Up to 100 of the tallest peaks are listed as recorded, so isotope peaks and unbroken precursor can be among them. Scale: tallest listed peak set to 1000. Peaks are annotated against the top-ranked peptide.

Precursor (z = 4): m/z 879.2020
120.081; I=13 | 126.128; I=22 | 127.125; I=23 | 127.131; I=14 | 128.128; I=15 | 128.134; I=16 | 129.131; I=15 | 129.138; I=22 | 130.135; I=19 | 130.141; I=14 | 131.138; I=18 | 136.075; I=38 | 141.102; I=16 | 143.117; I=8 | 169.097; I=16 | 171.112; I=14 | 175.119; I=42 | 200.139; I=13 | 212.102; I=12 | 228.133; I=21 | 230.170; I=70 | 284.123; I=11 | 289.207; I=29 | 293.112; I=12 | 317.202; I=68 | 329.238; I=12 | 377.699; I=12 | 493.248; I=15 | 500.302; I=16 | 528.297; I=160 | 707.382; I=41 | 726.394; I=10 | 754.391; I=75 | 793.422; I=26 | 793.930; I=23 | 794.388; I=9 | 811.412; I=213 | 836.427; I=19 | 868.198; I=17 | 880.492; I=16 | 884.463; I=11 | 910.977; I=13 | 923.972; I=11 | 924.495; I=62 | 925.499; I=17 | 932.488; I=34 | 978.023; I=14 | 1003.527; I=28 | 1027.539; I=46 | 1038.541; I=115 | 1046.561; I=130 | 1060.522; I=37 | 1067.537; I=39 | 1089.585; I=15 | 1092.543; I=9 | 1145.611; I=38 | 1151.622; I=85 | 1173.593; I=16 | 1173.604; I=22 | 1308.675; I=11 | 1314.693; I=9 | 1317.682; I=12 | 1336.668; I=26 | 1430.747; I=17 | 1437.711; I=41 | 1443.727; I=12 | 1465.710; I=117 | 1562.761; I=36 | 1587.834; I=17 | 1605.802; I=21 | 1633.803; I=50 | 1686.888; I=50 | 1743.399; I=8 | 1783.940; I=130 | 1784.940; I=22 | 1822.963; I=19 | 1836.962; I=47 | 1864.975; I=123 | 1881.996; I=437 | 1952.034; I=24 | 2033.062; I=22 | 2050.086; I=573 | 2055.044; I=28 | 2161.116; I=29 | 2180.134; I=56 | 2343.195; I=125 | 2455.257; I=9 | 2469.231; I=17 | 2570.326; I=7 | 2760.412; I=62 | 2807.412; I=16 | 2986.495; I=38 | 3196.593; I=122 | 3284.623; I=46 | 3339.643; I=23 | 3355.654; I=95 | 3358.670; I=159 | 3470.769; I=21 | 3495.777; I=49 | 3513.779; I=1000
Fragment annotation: none
Top hit: unidentified

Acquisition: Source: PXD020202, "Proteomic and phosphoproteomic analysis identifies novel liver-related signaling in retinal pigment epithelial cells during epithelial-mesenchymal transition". Derived from Homo sapiens. The sample: strain: hiPSC-derived retinal pigment epithelium (from IMR-90 fibroblast iPSCs); material: cells. The peptides come from proteins digested with trypsin. The experiment used Q Exactive as its mass spectrometer. The software merged each recognised isotope cluster into one peak at charge 1.